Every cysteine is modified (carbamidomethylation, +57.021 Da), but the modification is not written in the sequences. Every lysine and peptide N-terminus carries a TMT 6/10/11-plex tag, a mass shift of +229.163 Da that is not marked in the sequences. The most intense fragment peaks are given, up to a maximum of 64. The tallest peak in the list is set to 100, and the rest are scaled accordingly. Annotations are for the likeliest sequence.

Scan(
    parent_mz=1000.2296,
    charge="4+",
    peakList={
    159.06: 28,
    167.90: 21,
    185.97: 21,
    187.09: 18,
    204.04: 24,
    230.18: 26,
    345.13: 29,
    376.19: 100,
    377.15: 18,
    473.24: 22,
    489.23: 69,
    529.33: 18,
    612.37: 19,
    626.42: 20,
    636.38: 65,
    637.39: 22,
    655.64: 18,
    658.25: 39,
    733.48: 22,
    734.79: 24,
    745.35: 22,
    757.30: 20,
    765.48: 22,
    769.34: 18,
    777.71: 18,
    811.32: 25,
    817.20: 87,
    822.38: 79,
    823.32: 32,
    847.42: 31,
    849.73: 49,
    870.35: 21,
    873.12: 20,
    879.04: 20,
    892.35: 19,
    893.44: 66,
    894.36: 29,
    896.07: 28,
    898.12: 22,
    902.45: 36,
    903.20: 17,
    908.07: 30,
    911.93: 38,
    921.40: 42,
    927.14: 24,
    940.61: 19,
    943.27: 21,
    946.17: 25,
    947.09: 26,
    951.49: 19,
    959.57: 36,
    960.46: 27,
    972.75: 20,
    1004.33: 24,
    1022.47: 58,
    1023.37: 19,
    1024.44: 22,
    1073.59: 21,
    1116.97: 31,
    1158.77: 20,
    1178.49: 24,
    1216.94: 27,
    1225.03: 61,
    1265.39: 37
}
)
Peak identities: y1 (376.19), y2 (489.23), y3 (636.38), y4 (765.48), y5 (822.38), y6 (893.44), y7 (1022.47), y9 (1178.49), b1 (345.13), b4 (658.25), b5 (757.30), b7 (943.27), b11(2+) (626.42), b14(2+) (769.34), b15(2+) (847.42), b19(2+) (1073.59), b22(2+) (1216.94), b23(3+) (849.73), b21-H3PO4(2+) (1116.97), b23-H3PO4(2+) (1225.03), b23-H3PO4(3+) (817.20), b3 or b9(2+) (529.33), b16(2+) or b24(3+) (911.93), y15(2+) or b26-H3PO4(3+) (927.14), b19-H3PO4(2+) or b18(2+) (1024.44), W immonium (159.06), y1 iso1 (377.15), y3 iso1 (637.39), y5 iso1 (823.32), y6 iso1 (894.36), y7 iso1 (1023.37)
Putative peptide: DLAEVGEGGGHSQARES[+79.9663]GVGQTDWSGVEAGEFLK
ID confidence: leaning, 80%
Other contenders: DLAEVGEGGGHSQARESGVGQT[+79.9663]DWSGVEAGEFLK (doubtful, 10%); DLAEVGEGGGHS[+79.9663]QARESGVGQTDWSGVEAGEFLK (doubtful, 5%)
Too few site-determining ions to place the modification firmly.
Protein match: 182 kDa tankyrase-1-binding protein (TNKS1BP1, Q9C0C2)
Taxon: Homo sapiens
Neutral mass: 3996.889 Da

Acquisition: The sample was taken from Homo sapiens. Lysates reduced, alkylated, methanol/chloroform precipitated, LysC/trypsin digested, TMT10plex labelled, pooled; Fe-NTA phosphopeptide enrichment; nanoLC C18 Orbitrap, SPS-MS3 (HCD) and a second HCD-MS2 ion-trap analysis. Conditions of this sample: material: liver biopsy; clinical group: chronic hepatitis C virus infection; treatment: before and after direct-acting antiviral therapy mixed in TMT plex. Mass spectrometer: Orbitrap Fusion. Expect fragment mass errors of up to 0.5 m/z.